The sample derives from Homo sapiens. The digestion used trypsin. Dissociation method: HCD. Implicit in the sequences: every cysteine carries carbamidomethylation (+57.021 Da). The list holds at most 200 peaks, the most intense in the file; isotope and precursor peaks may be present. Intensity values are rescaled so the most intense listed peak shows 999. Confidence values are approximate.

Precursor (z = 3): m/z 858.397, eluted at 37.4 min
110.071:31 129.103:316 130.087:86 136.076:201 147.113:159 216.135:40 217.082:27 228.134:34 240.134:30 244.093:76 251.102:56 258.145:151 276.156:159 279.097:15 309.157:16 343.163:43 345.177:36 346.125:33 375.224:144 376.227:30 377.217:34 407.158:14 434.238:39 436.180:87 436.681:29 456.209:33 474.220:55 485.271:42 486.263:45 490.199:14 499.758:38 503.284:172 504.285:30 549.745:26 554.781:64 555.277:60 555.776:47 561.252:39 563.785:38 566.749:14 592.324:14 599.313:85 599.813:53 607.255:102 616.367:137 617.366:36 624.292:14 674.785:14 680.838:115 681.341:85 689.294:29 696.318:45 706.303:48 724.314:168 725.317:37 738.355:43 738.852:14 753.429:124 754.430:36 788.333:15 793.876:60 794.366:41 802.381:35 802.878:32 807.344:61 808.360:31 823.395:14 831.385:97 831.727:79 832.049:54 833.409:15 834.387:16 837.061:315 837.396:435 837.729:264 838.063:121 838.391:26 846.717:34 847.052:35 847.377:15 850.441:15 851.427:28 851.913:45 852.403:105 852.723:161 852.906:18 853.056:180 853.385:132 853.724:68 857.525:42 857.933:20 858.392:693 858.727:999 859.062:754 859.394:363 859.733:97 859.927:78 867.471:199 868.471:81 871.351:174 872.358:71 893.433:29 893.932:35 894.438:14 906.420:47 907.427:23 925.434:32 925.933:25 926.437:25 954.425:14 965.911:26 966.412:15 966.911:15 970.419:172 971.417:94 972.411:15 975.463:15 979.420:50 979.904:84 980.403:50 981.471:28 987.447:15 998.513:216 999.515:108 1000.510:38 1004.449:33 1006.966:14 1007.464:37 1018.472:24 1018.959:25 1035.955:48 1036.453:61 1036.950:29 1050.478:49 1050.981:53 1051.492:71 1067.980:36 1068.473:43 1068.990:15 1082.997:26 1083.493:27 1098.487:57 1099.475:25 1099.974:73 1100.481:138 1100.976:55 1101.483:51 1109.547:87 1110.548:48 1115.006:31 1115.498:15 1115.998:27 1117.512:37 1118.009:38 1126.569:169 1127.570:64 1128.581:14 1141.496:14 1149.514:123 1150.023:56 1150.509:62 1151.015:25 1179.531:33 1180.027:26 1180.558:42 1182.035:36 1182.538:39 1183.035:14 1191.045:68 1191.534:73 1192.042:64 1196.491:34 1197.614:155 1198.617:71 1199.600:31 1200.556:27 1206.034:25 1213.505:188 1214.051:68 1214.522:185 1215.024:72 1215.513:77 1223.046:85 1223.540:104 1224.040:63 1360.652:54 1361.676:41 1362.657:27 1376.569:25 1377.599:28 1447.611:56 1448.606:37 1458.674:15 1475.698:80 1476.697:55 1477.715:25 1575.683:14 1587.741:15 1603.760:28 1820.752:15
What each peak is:
y1 +K	147.11
y2 +E	276.16
y3 +V	375.22
y4 +Q	503.28
y5 +I	616.37
y6 +H	753.43
y6(2+)	377.22
y7 +N	867.47
y7(2+)	434.24
y8 +M	998.51
y8(2+)	499.76
y9 +Q	1126.57
y9(2+)	563.79
y10 +A	1197.61
y10(2+)	599.31
y11(2+) +Y	680.84
y12 +D	1475.70
y12(2+)	738.36
y13 +Q	1603.76
y13(2+)	802.38
y14(2+) +V	851.91
y15(2+) +M[Oxidation]	925.43
y16(2+) +Y	1006.97
y17(2+) +S	1050.48
y18(2+) +E	1115.01
y19(2+) +E	1179.53
y20(2+) +S	1223.05
b2 +KS	216.14
b3 +E	345.18
b4 +E	474.22
b5 +S	561.25
b6 +Y	724.31
b7 +M[Oxidation]	871.35
b7(2+)	436.18
b8 +V	970.42
b9 +Q	1098.49
b9(2+)	549.75
b10 +D	1213.51
b10(2+)	607.26
b11 +Y	1376.57
b12 +A	1447.61
b13 +Q	1575.68
b13(2+)	788.33
b15 +MN	1820.75
b16(2+) +H	979.42
b17(2+) +I	1035.96
b18(2+) +Q	1099.97
b19(2+) +V	1149.51
b20(2+) +E	1214.05
y1-H2O	129.10
y1-NH3	130.09
y2-H2O	258.15
y4-H2O	485.27
y4-NH3	486.26
y7-NH3	850.44
y8-NH3	981.47
y9-NH3	1109.55
y9-H2O(2+)	554.78
y12-NH3	1458.67
y13-NH3(2+)	793.88
y15-CH4SO(2+)	893.43
y18-CH4SO(2+)	1083.00
y20-CH4SO(2+)	1191.05
b4-H2O	456.21
b6-H2O	706.30
b8-CH4SO	906.42
b10-NH3	1196.49
a6	696.32
precursor-CH4SO(3+)	837.06
precursor-H2O(3+)	852.40
precursor-NH3(3+)	852.72
precursor(3+)	858.39
internal SE	217.08
internal VQ	228.13
internal QD	244.09
internal SY	251.10
internal DY	279.10
internal VQD	343.16
internal SEE	346.13
internal QDY	407.16
internal M[Oxidation]VQD	490.20
imm H	110.07
imm Y	136.08
y3 M+1	376.23
b7(2+) M+1	436.68
y4 M+1	504.29
y10(2+) M+1	599.81
y5 M+1	617.37
y11(2+) M+1	681.34
b6 M+1	725.32
y12(2+) M+1	738.85
y6 M+1	754.43
y13(2+) M+1	802.88
precursor-CH4SO(3+) M+1	837.40
precursor-CH4SO(3+) M+2	837.73
precursor-CH4SO(3+) M+3	838.06
precursor-NH3(3+) M+1	853.06
precursor-NH3(3+) M+2	853.39
precursor-NH3(3+) M+3	853.72
precursor(3+) M+1	858.73
precursor(3+) M+2	859.06
precursor(3+) M+3	859.39
y7 M+1	868.47
b7 M+1	872.36
y15-CH4SO(2+) M+1	893.93
y15-CH4SO(2+) M+2	894.44
b8-CH4SO M+1	907.43
y15(2+) M+1	925.93
y15(2+) M+2	926.44
b8 M+1	971.42
y8 M+1	999.52
y8 M+2	1000.51
b17(2+) M+1	1036.45
b17(2+) M+2	1036.95
y17(2+) M+1	1050.98
y17(2+) M+2	1051.49
y18-CH4SO(2+) M+1	1083.49
b18(2+) M+1	1100.48
b18(2+) M+2	1100.98
b18(2+) M+3	1101.48
y9-NH3 M+1	1110.55
y18(2+) M+1	1115.50
y18(2+) M+2	1116.00
y9 M+1	1127.57
y9 M+2	1128.58
b19(2+) M+1	1150.02
y19(2+) M+1	1180.03
y10 M+1	1198.62
y20(2+) M+1	1223.54
y20(2+) M+2	1224.04
b12 M+1	1448.61
y12 M+1	1476.70
Putative IDs:
1. KSEESYM[Oxidation]VQDYAQMNHIQVEK	0.99
Matched intensity: 83%
Cleavages seen: 20 of 20
Organism: Homo sapiens
Precursor neutral mass: 2572.169 Da
Order not fixed by the main ion series: none